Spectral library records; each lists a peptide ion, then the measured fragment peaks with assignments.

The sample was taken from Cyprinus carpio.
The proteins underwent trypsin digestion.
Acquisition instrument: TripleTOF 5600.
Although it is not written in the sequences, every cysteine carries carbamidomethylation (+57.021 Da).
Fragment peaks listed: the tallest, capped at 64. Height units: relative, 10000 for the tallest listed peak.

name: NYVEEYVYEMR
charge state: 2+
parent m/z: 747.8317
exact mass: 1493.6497
MZ,I(rel),assignment
110.07,906,
120.08,1862,
129.11,956,
136.08,2717,immonium Y
146.06,1359,
159.09,1359,
175.12,1862,y1
181.10,956,
199.18,906,
201.12,1862,
229.13,1409,
240.14,1359,
244.17,1912,
250.12,5635,a2
272.17,1409,
285.08,2314,
288.13,1812,
288.19,1409,
302.12,2314,
306.16,2817,y2
329.14,1359,
341.17,1359,
375.16,1812,
377.19,1409,b3
392.18,1359,
447.20,1359,
457.22,1359,
473.28,956,
502.24,956,
528.32,1862,
531.21,1656,
543.31,1838,
598.26,3220,y4
608.31,1616,
615.33,1903,
654.33,1385,
688.34,1814,
697.34,2314,y5
736.35,1409,
743.39,1838,
743.66,1862,
835.44,2291,
842.41,1359,
860.39,6489,y6
860.45,1385,
889.44,956,
900.69,956,
906.45,1359,
935.38,956,
989.45,3171,y7
993.49,6040,
994.47,1359,
1054.53,956,
1093.59,906,
1108.51,6592,
1108.60,906,
1118.48,10000,y8
1178.52,955,
1217.55,6699,y9
1217.64,4875,
1232.62,927,
1234.62,1862,
1294.59,3220,
1390.62,1359,
$$$$
Certainty: 99%

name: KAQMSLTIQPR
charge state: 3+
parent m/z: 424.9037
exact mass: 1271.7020
MZ,I(rel),assignment
120.08,3655,
129.10,5039,
136.07,2646,
147.11,979,
175.12,1669,y1
184.11,1016,
187.14,1342,
201.13,1632,
215.15,1921,
255.14,2321,y2-NH3
260.14,1307,
272.17,7837,y2
310.19,1669,b3-H2O
366.19,1360,
372.21,1669,
382.22,1632,
383.21,1669,y3-NH3
400.22,7197,y3
401.23,1488,
406.18,9351,
415.23,3264,
419.23,1652,precursor-NH3 3+
459.23,1996,b4
513.31,7246,y4
546.28,4062,b5
569.25,10000,
575.24,2369,
592.28,3337,
614.35,6021,y5
615.36,5386,
641.32,1305,
659.37,2358,b6
660.35,1342,
687.41,1370,
705.34,1996,
727.44,1305,y6
728.45,1687,
742.41,979,
760.42,979,
761.41,1324,
762.38,979,
803.43,979,
814.46,834,y7
818.41,690,
819.39,652,
868.41,652,
902.47,652,
903.43,652,
903.53,979,
929.48,979,
1100.50,326,
1168.58,326,
1169.22,347,
$$$$
Certainty: 90%

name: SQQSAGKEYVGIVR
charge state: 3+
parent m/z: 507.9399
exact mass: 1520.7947
MZ,I(rel),assignment
105.07,2433,
129.10,2433,
155.09,2433,
175.12,4143,
199.07,2433,
216.10,4866,b2
227.89,2433,
240.10,2433,
240.14,4143,
262.92,7476,
268.15,3242,
280.93,2522,
299.17,2433,
310.15,3123,
358.91,2433,
367.20,1711,
434.22,3333,
444.29,9189,y4
473.23,2433,
502.26,2433,precursor-NH3 3+
534.24,7568,
543.36,4102,y5
589.84,5093,
590.78,4143,
632.23,2522,
653.36,4133,
695.35,1670,
700.36,3242,
706.42,9189,y6
720.38,2527,
793.34,2433,
816.40,3333,b8
835.47,10000,y7
836.49,1621,
843.39,1621,
849.41,1621,
890.43,2433,
963.56,3333,y8
1005.34,1621,
1020.58,1858,y9
1023.56,1621,
1064.57,1621,
1091.66,1621,
1288.69,2491,y12-H2O
1306.71,4956,y12
1354.63,811,
1511.67,811,
1625.39,862,
$$$$
Certainty: 99%

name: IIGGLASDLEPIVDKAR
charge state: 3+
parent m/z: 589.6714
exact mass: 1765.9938
MZ,I(rel),assignment
102.06,264,
120.08,337,
129.10,334,
173.13,330,
175.12,330,y1
186.09,337,
199.18,2190,a2
218.15,411,
227.17,616,b2
228.13,986,int. IGG
254.15,390,
274.11,337,
296.20,403,
299.17,748,int. GGLA
313.23,641,
316.15,403,
337.16,271,
341.22,330,b4
357.16,421,
368.19,271,
374.25,2046,y3
383.20,271,
384.26,345,
387.19,674,int. LASD
399.74,403,y7 2+
425.23,264,
437.19,271,
455.25,477,y8-H2O 2+
465.21,271,
485.27,271,
489.28,1364,y4
614.33,337,
617.35,271,
621.84,551,y11 2+
627.32,275,
697.34,271,
701.43,1033,y6
708.38,396,
709.37,396,
725.34,473,
727.40,469,b8
743.35,427,
770.92,2869,y15 2+
771.41,337,
775.94,330,
780.46,337,y7-H2O
781.43,487,
798.48,10000,y7
799.47,539,
827.46,337,y16 2+
854.42,271,
864.95,964,
865.51,338,
880.53,264,
909.53,462,y8-H2O
927.53,3525,y8
1040.61,1361,y9
1056.54,264,
1155.64,818,y10
1155.69,348,
1242.67,3101,y11
1313.69,957,
1313.70,337,y12
1615.83,543,
$$$$
Certainty: 99%